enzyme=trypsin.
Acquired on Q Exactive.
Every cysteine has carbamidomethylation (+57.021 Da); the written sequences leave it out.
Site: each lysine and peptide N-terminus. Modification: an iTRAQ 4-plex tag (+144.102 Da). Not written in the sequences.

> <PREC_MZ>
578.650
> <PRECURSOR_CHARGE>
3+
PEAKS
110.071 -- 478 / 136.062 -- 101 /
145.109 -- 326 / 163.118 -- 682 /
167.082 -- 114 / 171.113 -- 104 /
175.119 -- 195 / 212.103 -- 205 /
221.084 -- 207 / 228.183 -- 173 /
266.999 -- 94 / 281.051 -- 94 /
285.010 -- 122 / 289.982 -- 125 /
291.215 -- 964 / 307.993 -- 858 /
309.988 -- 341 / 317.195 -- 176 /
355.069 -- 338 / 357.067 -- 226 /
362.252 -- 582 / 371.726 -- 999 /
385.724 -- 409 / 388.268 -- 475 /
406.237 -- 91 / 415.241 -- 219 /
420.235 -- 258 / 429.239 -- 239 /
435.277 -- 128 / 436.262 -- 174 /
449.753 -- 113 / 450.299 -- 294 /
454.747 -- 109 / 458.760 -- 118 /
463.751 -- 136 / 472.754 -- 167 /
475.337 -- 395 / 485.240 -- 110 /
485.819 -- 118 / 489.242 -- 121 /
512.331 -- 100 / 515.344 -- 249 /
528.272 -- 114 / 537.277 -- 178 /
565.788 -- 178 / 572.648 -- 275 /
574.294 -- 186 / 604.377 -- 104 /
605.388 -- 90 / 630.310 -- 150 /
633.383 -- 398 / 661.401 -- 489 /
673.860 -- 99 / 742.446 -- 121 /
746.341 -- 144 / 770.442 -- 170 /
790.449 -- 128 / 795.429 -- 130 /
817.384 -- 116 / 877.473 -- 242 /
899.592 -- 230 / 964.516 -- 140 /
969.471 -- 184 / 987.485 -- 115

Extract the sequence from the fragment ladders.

The precursor is at m/z 578.650, its charge is 3+, and its neutral mass is 1732.928 Da.

y ions, from the C-terminus, starting at water plus a proton (19.018):
y1 291.215: +272.197 = K(+144.10)
y2 362.252: +71.037 = A
y3 475.337: +113.085 = L/I
y4 604.377: +129.040 = E
y5 661.401: +57.024 = G
y6 790.449: +129.048 = E
y7 877.473: +87.024 = S
y8 964.516: +87.043 = S
MH+ minus the last y ion: 769.42 = a gap (residues unknown)

b-ion ladder, read starting at the N-terminus, from a single proton (1.007):
b? 633.383: +632.376 = a gap (residues unknown)
b? 770.442: +137.059 = H

So far the sequence reads {632.376}HSSEGELAK, with masses in place of the unread parts. Read L as L or I.

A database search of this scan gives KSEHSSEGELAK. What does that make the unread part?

- [iTRAQ4plex]-K[iTRAQ4plex]SE: calculated 632.374, observed 632.376
The peptide's calculated mass is 1732.932 Da.

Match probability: 0.99
Peaks accounted for: 291.215 (y(1)); 362.252 (y(2)); 475.337 (y(3)); 604.377 (y(4)); 661.401 (y(5)); 790.449 (y(6)); 877.473 (y(7)); 964.516 (y(8)); 633.383 (b(3)); 317.195 (b(3)++); 770.442 (b(4)); 385.724 (b(4)++); 429.239 (b(5)++); 472.754 (b(6)++); 537.277 (b(7)++); 565.788 (b(8)++); 630.310 (b(9)++); 420.235 (b(5)-H2O++); 463.751 (b(6)-H2O++); 528.272 (b(7)-H2O++); 605.388 (a(3)); 742.446 (a(4)); 572.648 (precursor-H2O+++); 110.071 (immonium H); 145.109 (whole tag)